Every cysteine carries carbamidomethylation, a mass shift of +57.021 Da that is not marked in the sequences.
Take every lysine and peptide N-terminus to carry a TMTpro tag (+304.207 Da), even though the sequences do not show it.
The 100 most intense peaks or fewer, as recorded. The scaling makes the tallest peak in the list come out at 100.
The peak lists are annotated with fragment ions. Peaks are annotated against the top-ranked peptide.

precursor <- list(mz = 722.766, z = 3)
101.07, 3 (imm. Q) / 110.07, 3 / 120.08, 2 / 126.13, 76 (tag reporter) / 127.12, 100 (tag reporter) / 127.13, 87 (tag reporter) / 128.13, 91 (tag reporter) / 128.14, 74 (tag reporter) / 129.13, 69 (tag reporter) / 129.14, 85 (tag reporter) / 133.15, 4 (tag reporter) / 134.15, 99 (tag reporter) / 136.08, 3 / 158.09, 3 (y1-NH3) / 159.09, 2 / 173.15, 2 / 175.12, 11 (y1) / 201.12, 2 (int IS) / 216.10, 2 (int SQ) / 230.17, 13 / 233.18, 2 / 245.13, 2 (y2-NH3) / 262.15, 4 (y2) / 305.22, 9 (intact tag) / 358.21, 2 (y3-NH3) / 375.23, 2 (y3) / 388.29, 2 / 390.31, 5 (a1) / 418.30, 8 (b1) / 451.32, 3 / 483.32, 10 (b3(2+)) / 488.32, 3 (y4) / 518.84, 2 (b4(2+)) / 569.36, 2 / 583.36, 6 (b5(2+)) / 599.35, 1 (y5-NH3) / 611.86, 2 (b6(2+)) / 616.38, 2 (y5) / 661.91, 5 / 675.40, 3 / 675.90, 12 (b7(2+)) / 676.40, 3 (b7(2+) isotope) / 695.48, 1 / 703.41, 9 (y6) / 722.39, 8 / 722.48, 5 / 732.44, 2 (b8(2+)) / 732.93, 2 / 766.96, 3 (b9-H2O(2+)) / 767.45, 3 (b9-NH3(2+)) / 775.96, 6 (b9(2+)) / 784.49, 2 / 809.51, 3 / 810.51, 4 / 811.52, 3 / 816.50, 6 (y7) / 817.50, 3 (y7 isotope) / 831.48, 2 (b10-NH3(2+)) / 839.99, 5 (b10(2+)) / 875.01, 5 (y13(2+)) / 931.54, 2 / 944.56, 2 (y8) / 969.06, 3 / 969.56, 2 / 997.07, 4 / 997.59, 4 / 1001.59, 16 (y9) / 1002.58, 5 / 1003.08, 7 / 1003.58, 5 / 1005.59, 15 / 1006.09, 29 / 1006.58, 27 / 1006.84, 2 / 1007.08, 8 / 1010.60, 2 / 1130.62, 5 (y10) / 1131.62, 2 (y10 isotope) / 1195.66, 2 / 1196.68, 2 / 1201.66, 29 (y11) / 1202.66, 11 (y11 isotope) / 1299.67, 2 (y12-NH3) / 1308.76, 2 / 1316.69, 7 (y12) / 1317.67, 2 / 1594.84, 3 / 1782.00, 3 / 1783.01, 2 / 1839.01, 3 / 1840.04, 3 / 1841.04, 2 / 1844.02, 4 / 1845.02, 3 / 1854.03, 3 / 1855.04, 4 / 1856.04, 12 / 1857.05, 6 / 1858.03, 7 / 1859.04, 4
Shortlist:
1) IKDAEGQISQLLSR, 0.99
Modifications: only the fixed ones | Backbone bonds with an ion: 13 of 13 | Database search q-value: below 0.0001 | From protein: Protein FAM81A (Fam81a, Q3UXZ6) | Organism: Mus musculus | Residues the ladder does not order: none

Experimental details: Organism of origin: Mus musculus. Proteolytic enzyme: trypsin. MS/MS acquired on Orbitrap Fusion Lumos.